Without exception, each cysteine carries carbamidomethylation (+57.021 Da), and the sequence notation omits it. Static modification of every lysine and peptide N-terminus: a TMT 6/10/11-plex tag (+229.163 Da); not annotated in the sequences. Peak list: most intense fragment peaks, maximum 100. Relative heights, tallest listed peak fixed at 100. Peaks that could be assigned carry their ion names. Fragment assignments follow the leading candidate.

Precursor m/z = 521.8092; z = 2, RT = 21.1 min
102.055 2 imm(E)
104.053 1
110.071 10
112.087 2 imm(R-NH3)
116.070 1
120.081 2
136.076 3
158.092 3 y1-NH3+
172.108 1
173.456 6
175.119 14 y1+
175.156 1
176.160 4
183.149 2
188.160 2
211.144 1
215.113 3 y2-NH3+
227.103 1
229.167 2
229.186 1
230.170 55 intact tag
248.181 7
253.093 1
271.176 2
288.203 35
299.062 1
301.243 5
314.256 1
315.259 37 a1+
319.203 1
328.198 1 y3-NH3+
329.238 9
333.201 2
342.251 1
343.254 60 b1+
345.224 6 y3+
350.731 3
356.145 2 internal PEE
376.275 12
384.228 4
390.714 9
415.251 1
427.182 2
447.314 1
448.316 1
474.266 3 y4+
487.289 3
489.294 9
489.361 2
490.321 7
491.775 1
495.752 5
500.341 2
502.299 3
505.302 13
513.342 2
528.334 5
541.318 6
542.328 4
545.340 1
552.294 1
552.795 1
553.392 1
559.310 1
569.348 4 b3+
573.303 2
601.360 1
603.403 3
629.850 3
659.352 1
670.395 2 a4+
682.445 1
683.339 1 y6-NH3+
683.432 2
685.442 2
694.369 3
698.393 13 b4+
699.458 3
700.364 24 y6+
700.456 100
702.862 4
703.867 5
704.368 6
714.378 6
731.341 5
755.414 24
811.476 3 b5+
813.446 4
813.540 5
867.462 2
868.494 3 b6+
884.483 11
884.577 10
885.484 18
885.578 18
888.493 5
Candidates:
- LPEELGR [0.95]
Chemical formula: C43[13C]4H80N11[15N]O14 | Monoisotopic mass: 1041.6021 Da | Bonds covered: 5 of 6 | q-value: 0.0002 | Observed mass: 1041.604 Da

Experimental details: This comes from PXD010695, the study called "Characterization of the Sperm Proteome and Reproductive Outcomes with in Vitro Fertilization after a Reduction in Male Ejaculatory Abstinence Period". The sample was taken from Homo sapiens. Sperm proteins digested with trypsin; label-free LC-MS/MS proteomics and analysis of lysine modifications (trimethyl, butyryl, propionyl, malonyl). Peptides were produced with trypsin as the protease. Fragment spectra were generated by HCD and measured on Orbitrap Fusion.